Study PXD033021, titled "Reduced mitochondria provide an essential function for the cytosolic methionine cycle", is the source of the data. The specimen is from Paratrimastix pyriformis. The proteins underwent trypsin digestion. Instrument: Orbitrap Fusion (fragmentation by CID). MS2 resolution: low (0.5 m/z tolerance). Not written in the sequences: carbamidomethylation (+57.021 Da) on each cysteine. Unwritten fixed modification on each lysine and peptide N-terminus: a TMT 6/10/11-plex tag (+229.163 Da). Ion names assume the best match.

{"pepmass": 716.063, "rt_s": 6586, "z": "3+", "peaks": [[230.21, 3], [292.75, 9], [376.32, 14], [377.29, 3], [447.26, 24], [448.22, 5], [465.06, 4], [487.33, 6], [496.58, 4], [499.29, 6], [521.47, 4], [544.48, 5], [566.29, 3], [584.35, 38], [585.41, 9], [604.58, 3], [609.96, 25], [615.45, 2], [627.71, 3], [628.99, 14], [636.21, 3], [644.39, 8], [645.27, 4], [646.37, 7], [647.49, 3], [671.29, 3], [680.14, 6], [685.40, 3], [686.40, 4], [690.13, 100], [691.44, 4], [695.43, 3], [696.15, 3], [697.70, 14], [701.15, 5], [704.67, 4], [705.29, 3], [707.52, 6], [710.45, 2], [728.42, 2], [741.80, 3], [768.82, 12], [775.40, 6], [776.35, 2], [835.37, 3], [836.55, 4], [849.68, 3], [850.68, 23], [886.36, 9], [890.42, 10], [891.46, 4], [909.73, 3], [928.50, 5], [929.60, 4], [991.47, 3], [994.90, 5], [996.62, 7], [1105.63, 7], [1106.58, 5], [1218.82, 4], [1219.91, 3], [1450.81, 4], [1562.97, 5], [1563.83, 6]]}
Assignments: {"y3(2+)": 292.75, "y1": 376.32, "y1 M+1": 377.29, "y2": 447.26, "y2 M+1": 448.22, "b7-18(2+)": 487.33, "b3": 499.29, "y7(2+)": 521.47, "y3-18": 566.29, "y3": 584.35, "y3 M+1": 585.41, "b9(2+)": 609.96, "y9(2+)": 628.99, "b4": 646.37, "b4 M+1": 647.49, "y10(2+)": 686.40, "b10(2+)": 690.13, "b5": 775.40, "b5 M+1": 776.35, "b13(2+)": 850.68, "b14(2+)": 886.36, "b6": 890.42, "b6 M+1": 891.46, "y6": 928.50, "b7": 991.47, "b8": 1105.63, "b8 M+1": 1106.58}
Peptide matches:
* VGLFEDTNLCAIHAK - firm, 99%
Theoretical neutral mass: 2145.1658 Da; Share of listed intensity explained: 68%; Cleavages seen: 11 of 14; Observed mass: 2145.167 Da; Termini: one end was not made by the enzyme; Residues whose order the peaks leave open: V1-L3, A11-I12